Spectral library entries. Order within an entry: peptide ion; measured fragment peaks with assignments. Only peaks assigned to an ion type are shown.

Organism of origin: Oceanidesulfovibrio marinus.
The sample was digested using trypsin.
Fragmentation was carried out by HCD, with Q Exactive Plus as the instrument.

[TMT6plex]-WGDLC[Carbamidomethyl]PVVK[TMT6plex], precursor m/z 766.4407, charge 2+
{230.170, 100%} <cleaved tag>
{376.275, 65%} <y1>
{416.250, 10%} <b1>
{475.344, 13%} <y2>
{588.298, 36%} <b3>
{671.466, 22%} <y4>
{861.410, 12%} <b5>
{944.579, 17%} <y6>
{1116.628, 9%} <y8>
{1156.601, 9%} <b8>
Assignment confidence: 99%

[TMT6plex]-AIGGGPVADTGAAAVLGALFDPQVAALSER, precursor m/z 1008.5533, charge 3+
{175.119, 8%} <y1>
{242.149, 8%} <AAV internal>
{391.193, 16%} <y3>
{414.291, 8%} <b2>
{575.315, 8%} <y5>
{585.356, 7%} <b5>
{646.351, 9%} <y6>
{781.477, 36%} <b7>
{852.513, 20%} <b8>
{967.543, 14%} <b9>
{970.531, 100%} <y9>
{1068.588, 7%} <b10>
{1085.559, 28%} <y10>
{1196.651, 6%} <b12>
{1232.626, 46%} <y11>
{1267.682, 7%} <b13>
{1338.721, 10%} <b14>
{1345.712, 17%} <y12>
{1416.746, 7%} <y13>
{1473.769, 25%} <y14>
{1586.859, 9%} <y15>
Assignment confidence: 99%

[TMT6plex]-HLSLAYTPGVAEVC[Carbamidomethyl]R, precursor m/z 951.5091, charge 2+
{175.119, 40%} <y1>
{230.170, 89%} <cleaved tag>
{318.122, 13%} <y2-NH3>
{339.233, 20%} <a1>
{367.228, 100%} <b1>
{434.217, 23%} <y3>
{480.312, 60%} <b2>
{567.344, 36%} <b3>
{652.436, 9%} <a4>
{680.428, 30%} <b4>
{751.465, 41%} <b5>
{887.438, 41%} <y8>
{914.528, 23%} <b6>
{942.507, 18%} <p-H2O++>
{988.486, 23%} <y9>
{997.567, 12%} <b7-H2O>
{1015.576, 27%} <b7>
{1151.551, 26%} <y10>
{1222.587, 26%} <y11>
{1335.671, 14%} <y12>
{1422.700, 40%} <y13>
{1535.784, 31%} <y14>
Assignment confidence: 99%

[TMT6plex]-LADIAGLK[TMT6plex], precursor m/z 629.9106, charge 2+
{230.170, 100%} <cleaved tag>
{315.259, 22%} <a1>
{343.253, 47%} <b1>
{376.275, 75%} <y1>
{414.291, 20%} <b2>
{489.359, 11%} <y2>
{529.318, 80%} <b3>
{546.379, 29%} <y3>
{617.418, 28%} <y4>
{620.907, 8%} <p-H2O++>
{642.401, 21%} <b4>
{713.438, 16%} <b5>
{730.501, 44%} <y5>
{770.457, 11%} <b6>
{845.530, 13%} <y6>
{883.540, 10%} <b7>
{916.566, 24%} <y7>
Assignment confidence: 99%